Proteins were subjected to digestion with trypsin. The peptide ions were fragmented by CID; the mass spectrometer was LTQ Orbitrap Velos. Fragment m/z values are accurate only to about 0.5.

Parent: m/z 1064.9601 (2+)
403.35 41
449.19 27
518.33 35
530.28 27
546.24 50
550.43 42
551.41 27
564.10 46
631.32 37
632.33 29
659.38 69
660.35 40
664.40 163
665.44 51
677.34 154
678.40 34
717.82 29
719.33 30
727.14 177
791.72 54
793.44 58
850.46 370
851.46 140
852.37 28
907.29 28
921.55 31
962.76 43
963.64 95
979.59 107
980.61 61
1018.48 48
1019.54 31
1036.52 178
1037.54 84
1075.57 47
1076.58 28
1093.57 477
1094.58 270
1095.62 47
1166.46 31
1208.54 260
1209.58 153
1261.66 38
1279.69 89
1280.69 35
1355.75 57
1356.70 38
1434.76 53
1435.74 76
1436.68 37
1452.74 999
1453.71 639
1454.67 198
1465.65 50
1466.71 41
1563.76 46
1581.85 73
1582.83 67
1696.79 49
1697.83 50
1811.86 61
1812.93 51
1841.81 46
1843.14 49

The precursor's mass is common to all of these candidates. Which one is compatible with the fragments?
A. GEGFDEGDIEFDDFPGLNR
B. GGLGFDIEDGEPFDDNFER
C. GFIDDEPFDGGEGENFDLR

C, which is GFIDDEPFDGGEGENFDLR. Matched b and y fragment ions: 3 for A, 5 for B and 23 for C.

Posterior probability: 0.99
What each peak is: {"1452.74": "y13", "1453.71": "y13 13C", "1093.57": "y10", "850.46": "y7", "1094.58": "y10 13C", "1208.54": "y11", "1036.52": "y9 or b9", "727.14": "y13^2", "664.40": "y5", "677.34": "b6", "1209.58": "y11 13C", "851.46": "y7 13C", "979.59": "y8", "1279.69": "b12", "1435.74": "y13-NH3", "1581.85": "y14", "659.38": "b6-H2O", "1582.83": "y14 13C", "980.61": "y8 13C", "1811.86": "y16", "793.44": "y6", "1355.75": "y12", "1434.76": "y13-H2O", "1812.93": "y16 13C", "665.44": "y5 13C", "1465.65": "b14", "1697.83": "y15 13C", "1696.79": "y15", "1563.76": "y14-H2O", "1841.81": "b17", "550.43": "y4", "403.35": "y3", "1466.71": "b14 13C", "1261.66": "b12-H2O", "1356.70": "y12 13C", "1436.68": "y13-NH3 13C", "1280.69": "b12 13C", "921.55": "b8", "530.28": "b5-H2O"}